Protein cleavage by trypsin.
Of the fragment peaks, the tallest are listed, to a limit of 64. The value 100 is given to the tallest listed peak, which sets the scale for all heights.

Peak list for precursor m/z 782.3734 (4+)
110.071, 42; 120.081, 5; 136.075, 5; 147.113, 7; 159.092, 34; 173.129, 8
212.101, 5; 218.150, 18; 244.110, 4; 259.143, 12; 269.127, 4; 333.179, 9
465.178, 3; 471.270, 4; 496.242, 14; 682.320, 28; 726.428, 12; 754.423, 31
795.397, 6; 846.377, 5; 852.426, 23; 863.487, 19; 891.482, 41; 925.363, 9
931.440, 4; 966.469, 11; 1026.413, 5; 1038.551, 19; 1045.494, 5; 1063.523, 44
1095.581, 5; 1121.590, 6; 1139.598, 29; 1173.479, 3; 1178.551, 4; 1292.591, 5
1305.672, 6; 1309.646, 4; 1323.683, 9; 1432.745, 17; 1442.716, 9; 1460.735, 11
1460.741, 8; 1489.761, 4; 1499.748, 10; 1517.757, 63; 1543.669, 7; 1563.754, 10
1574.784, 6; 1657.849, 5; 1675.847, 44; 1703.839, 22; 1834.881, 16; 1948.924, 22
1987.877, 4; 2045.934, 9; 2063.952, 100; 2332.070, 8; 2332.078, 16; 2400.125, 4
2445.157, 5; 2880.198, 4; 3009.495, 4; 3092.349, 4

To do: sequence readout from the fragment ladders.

For precursor m/z 782.3734 and charge 4+: neutral mass 3125.464 Da.

Here is the y series, read from the C-terminus and starting from water plus a proton (19.018):
y1 147.113: +128.095 = K
y2 218.150: +71.037 = A
y3 333.179: +115.029 = D
y4 496.242: +163.063 = Y
y5 682.320: +186.078 = W
y6 795.397: +113.077 = L/I
y7 852.426: +57.029 = G
y8 966.469: +114.043 = N
y9 1063.523: +97.054 = P
y10 1178.551: +115.028 = D
y11 1292.591: +114.040 = N
y? 1987.877: +695.286 = an open gap
The last y ion falls 1138.59 short of MH+, which corresponds to an open gap

Take a proton (1.007) as the start and read the b series from the N-terminus:
b? 471.270: +470.263 = an open gap
b? 754.423: +283.153 = an open gap
b? 891.482: +137.059 = H
b? 1038.551: +147.069 = F
b? 1139.598: +101.047 = T
b? 1323.683: +184.085 = a gap that could be P + S
b? 1460.741: +137.058 = H
b? 1517.757: +57.016 = G
b? 1703.839: +186.082 = W
b? 1834.881: +131.042 = M
b? 1948.924: +114.043 = N
b? 2063.952: +115.028 = D
b? 2332.070: +268.118 = a gap that could be H + M
b? 2445.157: +113.087 = L/I

So far the sequence reads <gap 470.263><gap 283.153>HFT<gap 184.085>HGWMNDPNGLWYDAK, with masses in place of the unread parts. L stands for leucine or isoleucine, which have the same mass.

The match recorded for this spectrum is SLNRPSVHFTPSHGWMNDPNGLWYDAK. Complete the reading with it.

Gap 470.263 -> SLNR (470.260)
Gap 283.153 -> PSV (283.153)
Gap 184.085 -> PS (184.085)
Total: 3125.457 Da calculated, 3125.464 Da from the precursor.

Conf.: 99%
Annotated peaks: 147.11 y_1, 218.15 y_2, 333.18 y_3, 496.24 y_4, 682.32 y_5, 795.40 y_6, 852.43 y_7, 966.47 y_8, 1063.52 y_9, 1178.55 y_10, 1292.59 y_11, 1987.88 y_17, 471.27 b_4, 754.42 b_7, 891.48 b_8, 1038.55 b_9, 1139.60 b_10, 1323.68 b_12, 1460.74 b_13, 1517.76 b_14, 1703.84 b_15, 1834.88 b_16, 1948.92 b_17, 2063.95 b_18, 2332.07 b_21, 2445.16 b_22, 1121.59 b_10-H2O, 1305.67 b_12-H2O, 1499.75 b_14-H2O, 2045.93 b_18-H2O, 173.13 a_2, 726.43 a_7, 863.49 a_8, 1432.75 a_13, 1489.76 a_14, 1675.85 a_15, 212.10 int(PN), 244.11 int(GW), 269.13 int(PNG), 465.18 int(WYD), 110.07 immonium H, 120.08 immonium F, 136.08 immonium Y, 159.09 immonium W